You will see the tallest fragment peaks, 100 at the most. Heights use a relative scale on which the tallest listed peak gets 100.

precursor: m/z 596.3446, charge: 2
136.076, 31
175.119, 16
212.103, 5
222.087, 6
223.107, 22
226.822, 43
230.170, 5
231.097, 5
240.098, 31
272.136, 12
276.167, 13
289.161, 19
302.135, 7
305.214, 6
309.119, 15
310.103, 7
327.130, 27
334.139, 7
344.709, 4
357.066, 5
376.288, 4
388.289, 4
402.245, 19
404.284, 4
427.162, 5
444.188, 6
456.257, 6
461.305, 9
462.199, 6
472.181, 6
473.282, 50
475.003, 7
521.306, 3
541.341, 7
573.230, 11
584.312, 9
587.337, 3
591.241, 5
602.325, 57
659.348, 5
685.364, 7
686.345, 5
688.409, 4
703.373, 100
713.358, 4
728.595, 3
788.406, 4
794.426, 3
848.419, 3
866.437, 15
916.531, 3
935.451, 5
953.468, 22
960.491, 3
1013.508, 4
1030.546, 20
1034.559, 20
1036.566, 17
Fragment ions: y1 +R 175.119 | y2 +T 276.167 | y6 788.406 | b1 +[+304.2071]-V 404.284 | b2 +H 541.341 | b3 +F 688.409 | a1 376.288 | precursor-18^2 587.337 | cleaved tag 305.214
Proposed sequence: [+304.2071]-VHFVETR
Estimated confidence: very likely
Calculated monoisotopic mass: 1190.6732 Da
Mass error: +1.2 ppm
Backbone bonds with an ion: 5 of 6
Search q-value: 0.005
Protein match: PilZ domain-containing protein (Bd2717, Q6MJQ3)
Location: 136-142
Neutral mass: 1190.675 Da
Residues whose order the peaks leave open: V4-E5

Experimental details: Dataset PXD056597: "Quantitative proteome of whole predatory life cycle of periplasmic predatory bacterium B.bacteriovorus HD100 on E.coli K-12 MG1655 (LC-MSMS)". The origin of the sample is Bdellovibrio bacteriovorus HD100. Experimental condition: strain: HD100 and K-12 MG1655; material: cell pellet; genotype: wild type; medium: Ca/HEPES buffer. The protease here was trypsin. Acquisition instrument: Orbitrap Fusion Lumos.